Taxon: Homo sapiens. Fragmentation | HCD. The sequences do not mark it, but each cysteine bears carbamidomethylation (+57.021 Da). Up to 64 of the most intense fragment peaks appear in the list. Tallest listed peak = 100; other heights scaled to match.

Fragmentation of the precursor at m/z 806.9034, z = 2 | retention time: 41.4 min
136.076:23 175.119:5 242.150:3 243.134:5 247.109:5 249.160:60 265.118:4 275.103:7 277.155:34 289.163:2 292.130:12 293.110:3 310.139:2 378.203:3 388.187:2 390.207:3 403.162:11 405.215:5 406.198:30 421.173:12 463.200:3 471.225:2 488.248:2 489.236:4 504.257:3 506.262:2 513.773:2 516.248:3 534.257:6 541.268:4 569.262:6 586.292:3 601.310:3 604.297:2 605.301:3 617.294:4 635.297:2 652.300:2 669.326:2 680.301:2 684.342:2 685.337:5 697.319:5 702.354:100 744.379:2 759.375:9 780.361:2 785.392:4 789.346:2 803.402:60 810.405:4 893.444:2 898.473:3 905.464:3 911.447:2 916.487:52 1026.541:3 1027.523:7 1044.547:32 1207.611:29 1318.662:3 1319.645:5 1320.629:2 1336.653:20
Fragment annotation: 136.076 is Y immonium, 175.119 is y1, 242.150 is internal QL, 243.134 is internal IE, 249.160 is a2, 277.155 is b2, 289.163 is y2, 292.130 is internal YQ, 378.203 is a3, 388.187 is b3-H2O, 390.207 is y3, 403.162 is internal EYQ-H2O, 405.215 is internal YQL, 406.198 is b3, 421.173 is internal EYQ, 504.257 is y4, 506.262 is internal YQLT, 513.773 is y9-H2O 2+, 534.257 is internal IEYQ, 541.268 is a4, 569.262 is b4, 605.301 is y5, 669.326 is a5, 684.342 is y6-H2O, 697.319 is b5, 702.354 is y6, 785.392 is y7-H2O, 803.402 is y7, 810.405 is b6, 893.444 is b7-H2O, 898.473 is y8-H2O, 911.447 is b7, 916.487 is y8, 1026.541 is y9-H2O, 1027.523 is y9-NH3, 1044.547 is y9, 1207.611 is y10, 1336.653 is y11
Leading candidate: YIEYQLTPTNTNR
Reliability: high, 99%
PTMs: none; Molecular formula: C71H109N19O24; Monoisotopic mass: 1611.7893 Da; Error: +1.8 ppm; Bond coverage: 11 of 12; Protein's organism: Homo sapiens; Order not shown by the fragments: Y1-I2